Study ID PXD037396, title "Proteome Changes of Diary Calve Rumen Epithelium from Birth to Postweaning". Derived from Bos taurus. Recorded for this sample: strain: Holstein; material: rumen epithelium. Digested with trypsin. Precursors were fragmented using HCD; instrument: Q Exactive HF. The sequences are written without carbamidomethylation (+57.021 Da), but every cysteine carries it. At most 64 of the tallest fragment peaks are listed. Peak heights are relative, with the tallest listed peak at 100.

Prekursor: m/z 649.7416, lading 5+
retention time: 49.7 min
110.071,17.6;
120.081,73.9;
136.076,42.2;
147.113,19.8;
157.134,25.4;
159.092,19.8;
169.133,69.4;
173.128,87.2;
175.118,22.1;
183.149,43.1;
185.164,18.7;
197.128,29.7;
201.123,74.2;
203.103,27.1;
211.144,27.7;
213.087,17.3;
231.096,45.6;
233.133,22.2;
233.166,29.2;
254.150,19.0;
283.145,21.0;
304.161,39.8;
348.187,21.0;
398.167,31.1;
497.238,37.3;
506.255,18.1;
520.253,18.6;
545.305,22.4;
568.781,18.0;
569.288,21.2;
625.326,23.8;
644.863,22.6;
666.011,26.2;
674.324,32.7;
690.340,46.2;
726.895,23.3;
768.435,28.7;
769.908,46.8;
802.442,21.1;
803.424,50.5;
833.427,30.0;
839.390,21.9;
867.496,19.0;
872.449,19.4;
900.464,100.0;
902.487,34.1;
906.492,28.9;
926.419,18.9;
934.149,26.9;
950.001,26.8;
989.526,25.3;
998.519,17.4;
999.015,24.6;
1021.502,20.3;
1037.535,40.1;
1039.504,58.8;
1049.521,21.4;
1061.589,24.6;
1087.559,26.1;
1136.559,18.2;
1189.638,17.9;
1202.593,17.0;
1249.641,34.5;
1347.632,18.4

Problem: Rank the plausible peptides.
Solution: {"LSSGELDHTVPLPVGGFSYVQGHVGLHLSNK": "confident, 99%"}

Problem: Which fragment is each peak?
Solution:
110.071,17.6 immonium H;
120.081,73.9 immonium F;
136.076,42.2 immonium Y;
147.113,19.8 y1;
157.134,25.4 unassigned;
159.092,19.8 unassigned;
169.133,69.4 internal VP-CO;
173.128,87.2 a2;
175.118,22.1 unassigned;
183.149,43.1 internal PL-CO;
185.164,18.7 unassigned;
197.128,29.7 internal VP;
201.123,74.2 b2;
203.103,27.1 unassigned;
211.144,27.7 internal PL;
213.087,17.3 unassigned;
231.096,45.6 unassigned;
233.133,22.2 unassigned;
233.166,29.2 unassigned;
254.150,19.0 internal PVG;
283.145,21.0 unassigned;
304.161,39.8 unassigned;
348.187,21.0 y3;
398.167,31.1 unassigned;
497.238,37.3 internal FSYV;
506.255,18.1 unassigned;
520.253,18.6 b10++;
545.305,22.4 unassigned;
568.781,18.0 b11++;
569.288,21.2 b6-H2O;
625.326,23.8 b12++;
644.863,22.6 y12++;
666.011,26.2 y19+++;
674.324,32.7 unassigned;
690.340,46.2 unassigned;
726.895,23.3 unassigned;
768.435,28.7 y7;
769.908,46.8 y14++;
802.442,21.1 unassigned;
803.424,50.5 unassigned;
833.427,30.0 unassigned;
839.390,21.9 b8;
867.496,19.0 y8;
872.449,19.4 unassigned;
900.464,100.0 y17++;
902.487,34.1 unassigned;
906.492,28.9 unassigned;
926.419,18.9 unassigned;
934.149,26.9 unassigned;
950.001,26.8 y18++;
989.526,25.3 y19-H2O++;
998.519,17.4 y19++;
999.015,24.6 y19++ isotope;
1021.502,20.3 b10-H2O;
1037.535,40.1 unassigned;
1039.504,58.8 b10;
1049.521,21.4 unassigned;
1061.589,24.6 y10;
1087.559,26.1 unassigned;
1136.559,18.2 b11;
1189.638,17.9 y11;
1202.593,17.0 unassigned;
1249.641,34.5 b12;
1347.632,18.4 unassigned

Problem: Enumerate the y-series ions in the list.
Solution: y1, y3, y7, y8, y10, y11, y12, y14, y17, y18 and y19.